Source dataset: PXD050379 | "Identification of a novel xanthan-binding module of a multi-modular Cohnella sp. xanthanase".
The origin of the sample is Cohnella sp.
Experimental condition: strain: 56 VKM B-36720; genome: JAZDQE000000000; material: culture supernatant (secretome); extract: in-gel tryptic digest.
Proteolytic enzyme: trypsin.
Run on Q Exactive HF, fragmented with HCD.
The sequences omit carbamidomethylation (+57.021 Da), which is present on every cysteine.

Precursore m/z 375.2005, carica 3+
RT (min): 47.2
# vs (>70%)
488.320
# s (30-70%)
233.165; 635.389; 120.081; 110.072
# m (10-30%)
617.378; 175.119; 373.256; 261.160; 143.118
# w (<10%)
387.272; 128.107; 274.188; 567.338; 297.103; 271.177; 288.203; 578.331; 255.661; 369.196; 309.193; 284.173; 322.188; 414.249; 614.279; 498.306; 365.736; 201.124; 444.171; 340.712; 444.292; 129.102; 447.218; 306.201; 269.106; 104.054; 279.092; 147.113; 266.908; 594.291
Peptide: (fo)-MHFLGHVVR (80%)
Measured neutral mass: 1122.580 Da
Assigned peaks:
ion	m/z
M immonium	104.054
H immonium	110.072
F immonium	120.081
y1	175.119
y4²⁺	255.661
a2	269.106
y2	274.188
b2-H2O	279.092
y5²⁺	284.173
b2	297.103
y8³⁺	322.188
y6²⁺	340.712
precursor-H2O³⁺	369.196
y3	373.256
y7²⁺	414.249
b3	444.171
y5	567.338
b5	614.279